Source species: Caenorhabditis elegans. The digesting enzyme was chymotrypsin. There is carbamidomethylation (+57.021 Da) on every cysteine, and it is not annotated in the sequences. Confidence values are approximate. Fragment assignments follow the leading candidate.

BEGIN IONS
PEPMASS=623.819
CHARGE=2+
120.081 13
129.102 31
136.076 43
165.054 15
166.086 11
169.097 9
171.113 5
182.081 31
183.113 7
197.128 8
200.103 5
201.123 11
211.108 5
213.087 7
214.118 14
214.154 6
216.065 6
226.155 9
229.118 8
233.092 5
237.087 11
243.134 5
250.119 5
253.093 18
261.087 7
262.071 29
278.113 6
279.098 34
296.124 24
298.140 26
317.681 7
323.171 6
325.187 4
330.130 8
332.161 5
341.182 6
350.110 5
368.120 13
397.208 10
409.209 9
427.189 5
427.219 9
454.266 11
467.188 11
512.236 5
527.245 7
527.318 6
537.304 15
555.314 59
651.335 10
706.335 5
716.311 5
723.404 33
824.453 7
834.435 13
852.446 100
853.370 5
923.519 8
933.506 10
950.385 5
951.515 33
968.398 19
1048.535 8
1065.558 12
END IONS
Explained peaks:
Y immonium: 136.08
internal-PA: 169.10
y1: 182.08
internal-DL-CO: 201.12
internal-PD: 213.09
internal-VN: 214.12
b2: 226.16
internal-DL: 229.12
y2-H2O: 278.11
y2-NH3: 279.10
y2: 296.12
internal-PAE: 298.14
b6-H2O²⁺: 317.68
b3-H2O: 323.17
b3: 341.18
internal-PAEV: 397.21
internal-PDLT: 427.22
b4: 454.27
a5: 527.32
b5-H2O: 537.30
b5: 555.31
b7: 723.40
a8: 824.45
b8-H2O: 834.44
b8: 852.45
a9: 923.52
b9-H2O: 933.51
b9: 951.52
b10-NH3: 1048.54
b10: 1065.56
Rank 1: KPDLTPAEVNY (prob. 99%)
Mods: none
Chemical formula: C56H87N13O19
Calculated monoisotopic mass: 1245.6241 Da
Taxon: Caenorhabditis elegans
Measured neutral mass: 1245.623 Da
Order not shown by the fragments: K1-P2, P6-A7